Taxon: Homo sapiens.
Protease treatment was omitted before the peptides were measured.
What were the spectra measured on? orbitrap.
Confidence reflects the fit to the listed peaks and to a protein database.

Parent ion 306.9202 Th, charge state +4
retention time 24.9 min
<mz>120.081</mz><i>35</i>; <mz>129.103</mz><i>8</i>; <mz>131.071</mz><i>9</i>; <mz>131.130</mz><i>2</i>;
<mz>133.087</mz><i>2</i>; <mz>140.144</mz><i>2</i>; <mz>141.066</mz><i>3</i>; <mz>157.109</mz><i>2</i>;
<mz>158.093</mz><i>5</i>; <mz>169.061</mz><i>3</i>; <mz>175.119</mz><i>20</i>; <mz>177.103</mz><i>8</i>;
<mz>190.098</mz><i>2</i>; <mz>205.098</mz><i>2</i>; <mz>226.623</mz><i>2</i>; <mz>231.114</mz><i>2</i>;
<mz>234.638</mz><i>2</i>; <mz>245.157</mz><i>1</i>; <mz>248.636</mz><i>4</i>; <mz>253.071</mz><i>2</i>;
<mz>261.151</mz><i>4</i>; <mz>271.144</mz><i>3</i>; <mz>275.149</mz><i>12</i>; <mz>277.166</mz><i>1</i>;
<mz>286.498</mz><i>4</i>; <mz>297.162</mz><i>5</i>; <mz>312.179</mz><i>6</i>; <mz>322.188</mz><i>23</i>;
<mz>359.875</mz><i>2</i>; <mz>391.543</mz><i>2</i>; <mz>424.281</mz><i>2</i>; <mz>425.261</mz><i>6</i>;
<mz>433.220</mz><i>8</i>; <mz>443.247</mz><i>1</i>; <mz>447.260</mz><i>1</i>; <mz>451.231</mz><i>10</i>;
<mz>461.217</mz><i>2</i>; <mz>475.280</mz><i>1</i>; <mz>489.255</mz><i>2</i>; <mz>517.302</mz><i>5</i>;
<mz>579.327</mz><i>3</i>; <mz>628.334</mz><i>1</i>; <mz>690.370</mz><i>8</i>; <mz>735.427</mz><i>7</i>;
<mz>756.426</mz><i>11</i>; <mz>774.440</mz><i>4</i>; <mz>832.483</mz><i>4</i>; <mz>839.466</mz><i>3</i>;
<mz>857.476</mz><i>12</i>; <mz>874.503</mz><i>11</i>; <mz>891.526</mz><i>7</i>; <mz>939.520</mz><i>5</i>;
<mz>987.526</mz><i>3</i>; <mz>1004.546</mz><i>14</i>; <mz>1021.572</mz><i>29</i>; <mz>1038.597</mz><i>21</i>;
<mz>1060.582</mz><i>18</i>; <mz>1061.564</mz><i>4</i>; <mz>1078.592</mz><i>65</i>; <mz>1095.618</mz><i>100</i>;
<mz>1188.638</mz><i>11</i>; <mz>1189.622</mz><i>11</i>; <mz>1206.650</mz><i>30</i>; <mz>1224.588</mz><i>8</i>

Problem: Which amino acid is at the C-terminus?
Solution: Arginine (R).

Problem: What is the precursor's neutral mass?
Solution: 1223.652 Da; that is (m/z − 1.00728) times 4.

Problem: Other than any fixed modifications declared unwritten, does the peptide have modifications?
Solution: No modification to report.

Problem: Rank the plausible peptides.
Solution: EGFRRKEFR
Certainty: near certain, 99%
Could also be: none in contention

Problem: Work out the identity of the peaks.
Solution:
120.081: imm(F)
157.109: y1-H2O
158.093: y1-NH3
169.061: b2-H2O
175.119: y1
177.103: internal GF-CO
205.098: internal GF
322.188: y2
433.220: y3-H2O
451.231: y3
517.302: internal GFRR
579.327: y4
628.334: b5-H2O
735.427: y5
756.426: b6-H2O
774.440: b6
874.503: y6-NH3
891.526: y6
1021.572: y7-NH3
1038.597: y7
1078.592: y8-NH3
1095.618: y8

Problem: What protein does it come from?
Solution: [F-actin]-monooxygenase MICAL2 (MICAL2, O94851), residues 230 to 238 (not unique: other genes encoding it, 1).